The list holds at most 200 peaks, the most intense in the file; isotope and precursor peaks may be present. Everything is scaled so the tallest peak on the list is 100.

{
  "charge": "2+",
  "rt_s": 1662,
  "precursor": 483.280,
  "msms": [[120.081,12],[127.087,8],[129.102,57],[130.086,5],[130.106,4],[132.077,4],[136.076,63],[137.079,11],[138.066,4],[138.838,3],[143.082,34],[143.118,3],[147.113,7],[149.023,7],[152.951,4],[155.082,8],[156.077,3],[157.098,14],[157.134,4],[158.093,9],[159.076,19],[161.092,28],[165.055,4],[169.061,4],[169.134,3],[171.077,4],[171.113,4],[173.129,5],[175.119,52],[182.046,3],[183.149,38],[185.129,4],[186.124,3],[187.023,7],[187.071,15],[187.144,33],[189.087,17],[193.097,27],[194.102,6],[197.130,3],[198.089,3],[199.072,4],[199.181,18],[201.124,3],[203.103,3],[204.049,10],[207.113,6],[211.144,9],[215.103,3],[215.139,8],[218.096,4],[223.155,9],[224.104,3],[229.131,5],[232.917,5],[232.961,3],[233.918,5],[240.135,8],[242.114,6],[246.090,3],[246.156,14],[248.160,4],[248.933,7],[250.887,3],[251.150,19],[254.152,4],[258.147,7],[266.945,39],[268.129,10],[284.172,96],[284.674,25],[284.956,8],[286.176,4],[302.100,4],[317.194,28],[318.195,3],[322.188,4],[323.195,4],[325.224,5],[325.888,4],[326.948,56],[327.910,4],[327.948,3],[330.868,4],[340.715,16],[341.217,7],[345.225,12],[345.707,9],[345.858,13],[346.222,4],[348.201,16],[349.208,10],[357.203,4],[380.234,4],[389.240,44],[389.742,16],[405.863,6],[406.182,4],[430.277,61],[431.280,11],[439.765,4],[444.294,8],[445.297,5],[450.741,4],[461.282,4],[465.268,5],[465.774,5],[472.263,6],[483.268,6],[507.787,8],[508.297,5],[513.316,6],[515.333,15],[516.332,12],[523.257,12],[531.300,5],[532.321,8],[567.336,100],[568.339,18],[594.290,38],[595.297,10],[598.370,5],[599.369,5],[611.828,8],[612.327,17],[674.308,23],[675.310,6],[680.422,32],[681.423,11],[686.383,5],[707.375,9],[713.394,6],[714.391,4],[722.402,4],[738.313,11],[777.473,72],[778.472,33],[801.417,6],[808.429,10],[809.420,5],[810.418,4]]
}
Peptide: STPLHLAAR
Assignment confidence: very strong, 99%
Other possibilities: -
Formula: C42H72N14O12; Monoisotopic mass: 964.5454 Da; Matched intensity: 41%; Bond coverage: 8 of 8; Precursor neutral mass: 964.545 Da; Order not fixed by the main ion series: none
Peak assignments: [(158.093, "y1-NH3"), (161.092, "a2"), (171.077, "b2-H2O"), (175.119, "y1"), (189.087, "b2"), (229.131, "y2-NH3"), (246.156, "y2"), (258.147, "a3"), (268.129, "b3-H2O"), (284.172, "y5++"), (284.674, "y5++ isotope"), (317.194, "y3"), (318.195, "y3 isotope"), (322.188, "int. HLA"), (340.715, "y6++"), (341.217, "y6++ isotope"), (348.201, "int. PLH"), (389.240, "y7++"), (389.742, "y7++ isotope"), (430.277, "y4"), (431.280, "y4 isotope"), (439.765, "y8++"), (532.321, "int. PLHLA"), (567.336, "y5"), (568.339, "y5 isotope"), (680.422, "y6"), (681.423, "y6 isotope"), (777.473, "y7"), (778.472, "y7 isotope")]

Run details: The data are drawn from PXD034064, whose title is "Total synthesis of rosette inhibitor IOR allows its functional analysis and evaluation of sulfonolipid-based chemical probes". Protein digestion was performed with trypsin.